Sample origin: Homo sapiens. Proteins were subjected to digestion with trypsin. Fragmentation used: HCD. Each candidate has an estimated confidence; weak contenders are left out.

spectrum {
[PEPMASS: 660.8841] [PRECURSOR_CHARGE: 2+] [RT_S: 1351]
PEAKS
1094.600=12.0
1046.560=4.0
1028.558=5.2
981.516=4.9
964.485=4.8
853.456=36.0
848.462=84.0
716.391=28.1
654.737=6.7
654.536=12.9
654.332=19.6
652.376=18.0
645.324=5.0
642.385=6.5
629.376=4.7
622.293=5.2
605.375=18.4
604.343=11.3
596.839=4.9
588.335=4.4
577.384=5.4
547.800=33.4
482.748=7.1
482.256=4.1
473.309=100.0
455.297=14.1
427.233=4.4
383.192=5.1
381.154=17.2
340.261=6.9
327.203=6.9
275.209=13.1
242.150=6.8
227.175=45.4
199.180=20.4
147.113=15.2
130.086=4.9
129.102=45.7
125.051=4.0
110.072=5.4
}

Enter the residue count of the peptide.
The peptide is 12 residues long.

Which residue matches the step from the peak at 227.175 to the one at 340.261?
The gap equals 113.086 and corresponds to leucine or isoleucine (L/I), which has a residue mass of 113.084.

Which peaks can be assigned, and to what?
immonium H (110.072); y1-H2O (129.102); y1-NH3 (130.086); y1 (147.113); a2 (199.180); b2 (227.175); int. LQ (242.150); y2 (275.209); int. PTK (327.203); b3 (340.261); int. HGAD (381.154); y8++ (427.233); y4-H2O (455.297); y4 (473.309); y9-H2O++ (482.256); y9-NH3++ (482.748); y10++ (547.800); a5 (577.384); y5 (588.335); y11++ (604.343); b5 (605.375); parent-NH3++ (652.376); y7 (716.391); b8 (848.462); y8 (853.456); y9-NH3 (964.485); y9 (981.516); b10-H2O (1028.558); b10 (1046.560); y10 (1094.600)

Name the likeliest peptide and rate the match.
1. LLLQHGADPTKK | 0.99

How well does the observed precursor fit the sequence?
Theoretical m/z = 660.8853, thus error = -1.9 ppm.